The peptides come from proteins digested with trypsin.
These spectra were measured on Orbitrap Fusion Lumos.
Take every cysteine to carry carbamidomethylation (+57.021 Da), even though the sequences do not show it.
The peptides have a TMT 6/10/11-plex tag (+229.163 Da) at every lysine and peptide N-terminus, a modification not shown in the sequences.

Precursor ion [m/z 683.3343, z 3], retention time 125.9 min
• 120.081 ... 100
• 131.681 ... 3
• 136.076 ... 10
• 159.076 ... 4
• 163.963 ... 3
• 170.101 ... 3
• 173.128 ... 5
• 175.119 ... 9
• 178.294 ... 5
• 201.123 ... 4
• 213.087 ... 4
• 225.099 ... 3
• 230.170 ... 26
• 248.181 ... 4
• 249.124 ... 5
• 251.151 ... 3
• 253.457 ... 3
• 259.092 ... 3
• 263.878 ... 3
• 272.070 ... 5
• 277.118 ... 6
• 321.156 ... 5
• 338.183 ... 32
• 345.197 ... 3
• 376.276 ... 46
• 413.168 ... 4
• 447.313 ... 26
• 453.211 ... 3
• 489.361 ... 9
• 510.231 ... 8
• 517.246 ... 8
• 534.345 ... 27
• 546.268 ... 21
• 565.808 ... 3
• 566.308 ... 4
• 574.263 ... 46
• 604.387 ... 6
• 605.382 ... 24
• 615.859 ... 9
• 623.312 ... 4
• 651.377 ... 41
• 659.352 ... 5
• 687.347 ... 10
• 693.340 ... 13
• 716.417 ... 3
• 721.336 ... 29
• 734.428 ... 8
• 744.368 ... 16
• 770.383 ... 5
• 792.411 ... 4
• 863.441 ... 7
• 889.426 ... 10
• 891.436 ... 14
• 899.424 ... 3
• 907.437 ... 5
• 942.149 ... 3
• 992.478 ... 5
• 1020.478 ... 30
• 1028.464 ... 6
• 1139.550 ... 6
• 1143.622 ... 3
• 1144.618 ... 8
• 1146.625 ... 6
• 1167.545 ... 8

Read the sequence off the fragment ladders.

Precursor record: m/z 683.3343 | charge 3+ | neutral mass 2046.981 Da.

y series, read from the C-terminus, beginning at water plus a proton (19.018):
y1 175.119: +156.101 = R
y2 338.183: +163.064 = Y
y3 453.211: +115.028 = D
y4 510.231: +57.020 = G
y5 623.312: +113.081 = L/I
y6 770.383: +147.071 = F
y7 899.424: +129.041 = E
y8 1028.464: +129.040 = E
How far from the last y ion to MH+? 1019.52 = a stretch that the mass alone does not identify

Take a proton (1.007) as the start and read the b series from the N-terminus:
b1 345.197: +344.190 = possibly D, after taking off the terminal +229.16
b3 517.246: +172.049 = possibly D + G
b4 574.263: +57.017 = G
b5 721.336: +147.073 = F
b7 907.437: +186.101 = possibly S + V

Joining the ladders at b 907.437 and y 1028.464: 113.09 = L/I

From these steps alone: <gap 344.190><gap 172.049>GF<gap 186.101>LEEFLGDYR. L = Leu or Ile.

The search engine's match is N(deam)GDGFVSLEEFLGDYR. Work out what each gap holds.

Gap 344.190 -> (tmt)-N(deam) (344.190)
Gap 172.049 -> GD (172.048)
Gap 186.101 -> VS (186.100)
Total: 2046.974 Da calculated, 2046.981 Da from the precursor.

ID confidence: secure
Identified fragments:
m/z 120.081: immonium F
m/z 136.076: immonium Y
m/z 175.119: y1
m/z 230.170: tag ion
m/z 321.156: y2-NH3
m/z 338.183: y2
m/z 345.197: b1
m/z 453.211: y3
m/z 510.231: y4
m/z 517.246: b3
m/z 574.263: b4
m/z 623.312: y5
m/z 693.340: a5
m/z 721.336: b5
m/z 770.383: y6
m/z 889.426: b7-H2O
m/z 899.424: y7
m/z 907.437: b7
m/z 1028.464: y8